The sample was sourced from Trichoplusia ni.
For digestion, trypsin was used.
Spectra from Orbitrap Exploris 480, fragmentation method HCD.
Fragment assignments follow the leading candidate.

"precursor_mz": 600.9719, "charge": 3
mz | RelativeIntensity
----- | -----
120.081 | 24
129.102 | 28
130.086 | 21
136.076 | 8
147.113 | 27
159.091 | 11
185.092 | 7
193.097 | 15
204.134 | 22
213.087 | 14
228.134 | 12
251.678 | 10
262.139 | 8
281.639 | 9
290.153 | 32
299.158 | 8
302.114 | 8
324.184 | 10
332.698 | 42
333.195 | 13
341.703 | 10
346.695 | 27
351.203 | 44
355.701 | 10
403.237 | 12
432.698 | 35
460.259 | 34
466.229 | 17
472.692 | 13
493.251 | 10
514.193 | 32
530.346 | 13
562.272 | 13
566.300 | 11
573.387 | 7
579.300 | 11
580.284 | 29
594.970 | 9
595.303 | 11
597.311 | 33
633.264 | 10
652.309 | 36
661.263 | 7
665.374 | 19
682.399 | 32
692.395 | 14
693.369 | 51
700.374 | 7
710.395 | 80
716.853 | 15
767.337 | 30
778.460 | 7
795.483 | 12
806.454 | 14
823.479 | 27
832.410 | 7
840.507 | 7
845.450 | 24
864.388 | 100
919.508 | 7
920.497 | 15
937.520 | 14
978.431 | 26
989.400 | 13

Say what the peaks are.
y1 at 147.113, y2 at 204.134, y3 at 351.203, y4 at 466.229, y5 at 652.309, y6 at 767.337, y7 at 864.388, y7(2+) at 432.698, y8 at 978.431, b5 at 597.311, b5(2+) at 299.158, b6 at 710.395, b6(2+) at 355.701, b7 at 823.479, b8 at 937.520, y1-H2O at 129.102, y1-NH3 at 130.086, y3-H2O at 333.195, b4-NH3 at 493.251, b5-H2O at 579.300, b5-NH3 at 580.284, b5-H2O(2+) at 290.153, b6-NH3 at 693.369, b6-H2O(2+) at 346.695, b7-NH3 at 806.454, b7-H2O(2+) at 403.237, b8-H2O at 919.508, b8-NH3 at 920.497, b8-H2O(2+) at 460.259, b10-H2O(2+) at 566.300, b12-H2O(2+) at 716.853, a6 at 682.399, a7 at 795.483, parent-H2O(3+) at 594.970, int. PD-CO at 185.092, int. PD at 213.087, int. IN at 228.134, int. DW at 302.114, int. PDWD at 514.193, int. PDWDF at 661.263, imm(F) at 120.081, imm(W) at 159.091, parent-H2O(3+) M+1 at 595.303

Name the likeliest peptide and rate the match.
QPRQSIINPDWDFGK 0.99

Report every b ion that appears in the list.
b5, b6, b7 and b8.

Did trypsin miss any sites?
Count: 1. Location: after R3.

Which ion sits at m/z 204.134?
The m/z 204.134 peak is y2, meaning the last 2 residues (GK), charge 1+.

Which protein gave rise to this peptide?
Vesicle-fusing ATPase (LOC113502529, A0A7E5WHV4), residues 203 to 217.